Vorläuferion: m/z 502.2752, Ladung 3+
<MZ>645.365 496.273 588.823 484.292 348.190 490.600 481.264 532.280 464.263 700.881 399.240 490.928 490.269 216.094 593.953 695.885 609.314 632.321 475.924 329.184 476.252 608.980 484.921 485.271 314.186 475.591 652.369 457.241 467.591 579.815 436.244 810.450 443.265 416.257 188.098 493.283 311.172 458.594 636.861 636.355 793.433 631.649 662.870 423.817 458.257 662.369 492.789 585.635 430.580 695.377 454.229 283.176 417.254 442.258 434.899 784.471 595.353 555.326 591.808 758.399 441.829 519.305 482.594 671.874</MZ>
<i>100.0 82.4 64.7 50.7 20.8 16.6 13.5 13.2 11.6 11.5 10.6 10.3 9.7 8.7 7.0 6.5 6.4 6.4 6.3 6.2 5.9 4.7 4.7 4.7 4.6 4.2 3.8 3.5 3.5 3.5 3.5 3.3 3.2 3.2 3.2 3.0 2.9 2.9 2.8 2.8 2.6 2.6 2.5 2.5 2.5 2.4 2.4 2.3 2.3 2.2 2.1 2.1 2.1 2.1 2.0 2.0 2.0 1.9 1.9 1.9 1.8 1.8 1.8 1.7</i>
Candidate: NTLIRPDGEKKAY [99%]
Mods: none; Molecular formula: C66H109N19O21; Calculated monoisotopic mass: 1503.8045 Da; Bonds covered: 7 of 12; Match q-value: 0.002; Source protein: Large ribosomal subunit protein uL23 (RPL23A, P62750); Location: 125-137; Species: Homo sapiens; Precursor neutral mass: 1503.804 Da; Residues the ladder does not order: P6-D7, G8-A12
What each peak is:
| m/z | ion |
|---|---|
| 645.365 | y11²⁺ |
| 496.273 | precursor-H2O³⁺ |
| 588.823 | y10²⁺ |
| 348.190 | y6²⁺ |
| 532.280 | y9²⁺ |
| 464.263 | y12³⁺ |
| 216.094 | b2 |
| 695.885 | y12²⁺ |
| 329.184 | b3 |
| 579.815 | y10-H2O²⁺ |
| 810.450 | b7 |
| 311.172 | b3-H2O |
| 636.861 | y11-NH3²⁺ |
| 636.355 | y11-H2O²⁺ |
| 793.433 | b7-NH3 |
| 662.870 | b12²⁺ iso1 |
| 662.369 | b12²⁺ |
| 430.580 | y11³⁺ |
| 695.377 | y6 |
| 454.229 | y8²⁺ |
| 442.258 | b4 |

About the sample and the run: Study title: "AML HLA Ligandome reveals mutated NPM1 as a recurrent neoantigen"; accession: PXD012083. Material from Homo sapiens was analysed. Recorded for this sample: material: peripheral blood mononuclear cells; clinical group: acute myeloid leukemia; extract: HLA-bound peptides (immunoprecipitation). The experiment did not involve protease digestion of the sample. Fragmented by CID.